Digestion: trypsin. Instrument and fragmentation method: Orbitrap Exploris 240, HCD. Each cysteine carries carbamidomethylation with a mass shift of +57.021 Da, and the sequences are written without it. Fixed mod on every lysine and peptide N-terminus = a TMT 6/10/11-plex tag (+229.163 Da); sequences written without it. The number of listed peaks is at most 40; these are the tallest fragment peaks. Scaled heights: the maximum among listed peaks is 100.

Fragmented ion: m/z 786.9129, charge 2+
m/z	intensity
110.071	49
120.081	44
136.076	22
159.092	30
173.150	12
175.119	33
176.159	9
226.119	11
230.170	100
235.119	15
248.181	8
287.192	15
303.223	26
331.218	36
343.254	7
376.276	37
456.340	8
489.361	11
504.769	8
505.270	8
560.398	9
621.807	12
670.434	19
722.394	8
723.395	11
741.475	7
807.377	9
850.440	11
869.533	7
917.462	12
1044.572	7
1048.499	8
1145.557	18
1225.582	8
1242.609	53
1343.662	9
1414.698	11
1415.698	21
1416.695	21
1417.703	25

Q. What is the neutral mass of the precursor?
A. With 1.00728 as the proton mass, (m/z − 1.00728) × 2 = 1571.811 Da.

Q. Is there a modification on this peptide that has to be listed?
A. No, there is none to report.

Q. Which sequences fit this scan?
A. TPPMGWLAWER
ID confidence: firm

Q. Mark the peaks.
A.
m/z 159.09: Imm-W
m/z 175.12: y1
m/z 230.17: intact tag
m/z 303.22: a1
m/z 331.22: b1
m/z 621.81: y10^2
m/z 917.46: y7
m/z 1048.50: y8
m/z 1145.56: y9
m/z 1225.58: y10-17
m/z 1242.61: y10

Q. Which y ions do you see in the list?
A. y1, y7, y8, y9 and y10.

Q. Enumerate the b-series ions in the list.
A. b1.